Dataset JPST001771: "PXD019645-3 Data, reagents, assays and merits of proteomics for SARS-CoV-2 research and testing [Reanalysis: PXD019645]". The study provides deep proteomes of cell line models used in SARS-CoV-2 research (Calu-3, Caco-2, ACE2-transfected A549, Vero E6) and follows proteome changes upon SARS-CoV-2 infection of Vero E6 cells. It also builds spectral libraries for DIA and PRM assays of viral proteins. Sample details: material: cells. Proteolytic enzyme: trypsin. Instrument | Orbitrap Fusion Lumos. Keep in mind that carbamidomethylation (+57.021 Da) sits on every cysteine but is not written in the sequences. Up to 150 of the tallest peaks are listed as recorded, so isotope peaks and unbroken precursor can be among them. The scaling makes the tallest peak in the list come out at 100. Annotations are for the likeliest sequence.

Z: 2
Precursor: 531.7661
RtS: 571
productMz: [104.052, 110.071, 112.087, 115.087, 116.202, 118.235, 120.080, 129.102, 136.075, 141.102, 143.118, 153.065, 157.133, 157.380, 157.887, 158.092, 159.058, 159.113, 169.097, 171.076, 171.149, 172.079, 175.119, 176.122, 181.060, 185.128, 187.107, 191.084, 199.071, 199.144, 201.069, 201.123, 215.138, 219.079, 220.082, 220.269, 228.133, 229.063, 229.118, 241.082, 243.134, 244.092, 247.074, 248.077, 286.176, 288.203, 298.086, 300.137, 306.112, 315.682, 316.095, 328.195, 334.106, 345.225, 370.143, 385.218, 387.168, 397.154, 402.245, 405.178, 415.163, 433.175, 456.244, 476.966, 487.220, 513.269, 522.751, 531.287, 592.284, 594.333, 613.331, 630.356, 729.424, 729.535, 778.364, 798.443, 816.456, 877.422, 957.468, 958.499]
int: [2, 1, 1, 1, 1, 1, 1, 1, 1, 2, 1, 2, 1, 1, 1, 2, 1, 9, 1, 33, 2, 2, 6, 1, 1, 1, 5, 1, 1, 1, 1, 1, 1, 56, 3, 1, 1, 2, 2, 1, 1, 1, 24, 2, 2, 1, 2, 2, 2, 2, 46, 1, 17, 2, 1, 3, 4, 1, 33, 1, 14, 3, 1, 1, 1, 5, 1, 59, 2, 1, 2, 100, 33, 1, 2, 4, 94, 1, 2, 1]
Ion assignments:
* 175.12 = y1 +R
* 288.20 = y2 +L
* 345.23 = y3 +G
* 402.25 = y4 +G
* 630.36 = y6 +VE
* 315.68 = y6 2+
* 729.42 = y7 +V
* 816.46 = y8 +S
* 247.07 = b2 +DM
* 334.11 = b3 +S
* 433.18 = b4 +V
* 158.09 = y1-NH3
* 328.20 = y3-NH3
* 385.22 = y4-NH3
* 613.33 = y6-NH3
* 798.44 = y8-H2O
* 229.06 = b2-H2O
* 316.10 = b3-H2O
* 415.16 = b4-H2O
* 219.08 = a2
* 306.11 = a3
* 405.18 = a4
* 159.11 = int. SV-CO
* 169.10 = int. SV-H2O
* 171.15 = int. VV-CO
* 187.11 = int. SV
* 199.14 = int. VV
* 201.12 = int. VE-CO
* 228.13 = int. GGL
* 229.12 = int. VE
* 244.09 = int. EGG
* 286.18 = int. SVV
* 104.05 = M immonium
* 112.09 = R-NH3 immonium
* 176.12 = y1 isotope
* 220.08 = a2 isotope
* 248.08 = b2 isotope
Ranked matches:
#1 DMSVVEGGLR (99%)
Precursor mass error: +0.1 ppm | Matched intensity: 77% | Backbone bonds with an ion: 7 of 9 | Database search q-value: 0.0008 | Residues whose order the peaks leave open: D1-M2, V5-E6